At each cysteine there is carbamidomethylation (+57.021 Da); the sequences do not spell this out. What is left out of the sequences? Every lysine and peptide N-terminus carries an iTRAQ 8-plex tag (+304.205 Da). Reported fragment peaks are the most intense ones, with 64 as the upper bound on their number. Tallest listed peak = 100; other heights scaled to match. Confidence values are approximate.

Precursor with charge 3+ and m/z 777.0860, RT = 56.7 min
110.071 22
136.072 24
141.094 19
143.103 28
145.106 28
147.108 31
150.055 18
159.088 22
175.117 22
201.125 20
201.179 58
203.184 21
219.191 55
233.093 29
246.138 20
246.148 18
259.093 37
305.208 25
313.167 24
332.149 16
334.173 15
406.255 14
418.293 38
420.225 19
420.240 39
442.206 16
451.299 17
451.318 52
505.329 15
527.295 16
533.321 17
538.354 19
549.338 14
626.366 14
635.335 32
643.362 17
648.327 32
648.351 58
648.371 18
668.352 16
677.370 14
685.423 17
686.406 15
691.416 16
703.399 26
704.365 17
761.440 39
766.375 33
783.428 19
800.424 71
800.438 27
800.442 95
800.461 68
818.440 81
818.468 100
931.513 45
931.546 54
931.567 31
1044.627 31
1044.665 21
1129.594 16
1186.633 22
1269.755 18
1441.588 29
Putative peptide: DLDLGILVGSLEPPVNFAR
Estimated confidence: very high, 99%
Molecular formula: C99[13C]7H173N26[15N]O31 | Monoisotopic mass: 2328.2996 Da | Mass error: -27.2 ppm | Explained intensity: 30% | From protein: mitogen-activated protein kinase kinase (Ahy_B03g065314, A0A445A1A4) | Measured neutral mass: 2328.236 Da | Order taken from the database: S10-E12, P14-A18
Explained peaks:
| m/z | ion |
|---|---|
| 175.117 | y1+ |
| 703.399 | y6+ |
| 800.442 | y7+ |
| 1129.594 | y10+ |
| 1186.633 | y11+ |
| 420.240 | b1+ |
| 533.321 | b2+ |
| 648.351 | b3+ |
| 761.440 | b4+ |
| 818.468 | b5+ |
| 931.546 | b6+ |
| 1044.627 | b7+ |
| 783.428 | y7-NH3+ |
| 1269.755 | b10-H2O+ |
| 505.329 | a2+ |

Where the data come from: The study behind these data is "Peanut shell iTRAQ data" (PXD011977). Biological source: Arachis hypogaea. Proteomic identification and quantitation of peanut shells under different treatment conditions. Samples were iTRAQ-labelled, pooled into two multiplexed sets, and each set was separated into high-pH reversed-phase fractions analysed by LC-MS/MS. Sample details: run type: fraction series; material: shell; extract: high-pH reversed-phase peptide fraction; itraq channels: mixed treatment conditions. The protein sample was treated with trypsin for digestion. Data were collected on TripleTOF 5600.